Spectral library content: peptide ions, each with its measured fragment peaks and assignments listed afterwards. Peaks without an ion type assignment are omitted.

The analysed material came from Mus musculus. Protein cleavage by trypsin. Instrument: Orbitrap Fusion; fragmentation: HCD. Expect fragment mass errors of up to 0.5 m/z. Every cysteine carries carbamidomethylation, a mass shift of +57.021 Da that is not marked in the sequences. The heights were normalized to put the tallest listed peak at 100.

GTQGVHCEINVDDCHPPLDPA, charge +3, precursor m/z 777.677
110.30 / 14.89 = Imm-H,
187.26 / 68.75 = y2,
302.29 / 10.96 = y3,
326.34 / 10.69 = b4-H2O,
549.06 / 7.21 = b10++,
580.50 / 3.68 = b6,
598.58 / 3.97 = b11++,
609.50 / 5.33 = y6,
740.59 / 4.16 = b7,
869.48 / 3.91 = b8,
982.63 / 3.16 = b9,
1015.92 / 19.74 = b18++,
1073.43 / 100.00 = b19++,
1136.69 / 8.58 = y10
Confidence: 99%